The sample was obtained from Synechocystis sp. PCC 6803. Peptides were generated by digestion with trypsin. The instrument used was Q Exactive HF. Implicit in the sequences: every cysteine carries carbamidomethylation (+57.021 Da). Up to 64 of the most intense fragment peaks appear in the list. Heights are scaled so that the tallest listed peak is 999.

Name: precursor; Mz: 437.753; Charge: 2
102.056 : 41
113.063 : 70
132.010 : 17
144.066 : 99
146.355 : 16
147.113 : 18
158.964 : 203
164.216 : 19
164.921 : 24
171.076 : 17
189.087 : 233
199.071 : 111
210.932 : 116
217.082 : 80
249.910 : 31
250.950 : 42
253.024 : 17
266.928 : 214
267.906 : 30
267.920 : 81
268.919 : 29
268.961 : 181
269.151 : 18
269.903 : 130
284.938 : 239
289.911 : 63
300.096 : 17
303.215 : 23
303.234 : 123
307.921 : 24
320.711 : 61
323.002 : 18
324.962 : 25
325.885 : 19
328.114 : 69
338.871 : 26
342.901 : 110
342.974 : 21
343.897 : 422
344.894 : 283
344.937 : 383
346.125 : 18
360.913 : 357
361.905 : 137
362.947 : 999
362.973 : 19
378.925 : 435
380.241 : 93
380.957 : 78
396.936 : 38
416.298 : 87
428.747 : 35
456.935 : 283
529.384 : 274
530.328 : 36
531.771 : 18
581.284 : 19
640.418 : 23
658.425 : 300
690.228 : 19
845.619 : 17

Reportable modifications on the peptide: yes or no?
No, nothing to report.

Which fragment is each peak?
147.11: y1, 303.22: y2, 416.30: y3, 529.38: y4, 658.43: y5, 380.24: y6(2+), 217.08: b2, 346.13: b3, 640.42: y5-18, 320.71: y5-18(2+), 199.07: b2-18, 328.11: b3-18, 189.09: a2, 428.75: precursor-18(2+), 102.06: imm(E)

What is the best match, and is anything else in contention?
DTELLRK (99%)